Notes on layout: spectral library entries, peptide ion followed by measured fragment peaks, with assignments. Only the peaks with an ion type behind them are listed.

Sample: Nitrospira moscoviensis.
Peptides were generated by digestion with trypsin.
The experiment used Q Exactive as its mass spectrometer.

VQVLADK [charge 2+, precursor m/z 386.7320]
72.082; 62.0 [immonium V]
84.082; 32.2 [immonium K-NH3]
86.097; 89.6 [immonium L/I]
88.040; 30.9 [immonium D]
129.103; 40.8 [y1-H2O]
130.087; 16.5 [y1-NH3]
147.113; 40.5 [y1]
200.140; 100.0 [a2]
228.135; 21.3 [b2]
333.177; 48.4 [y3]
446.261; 51.5 [y4]
545.330; 29.5 [y5]
Confidence: good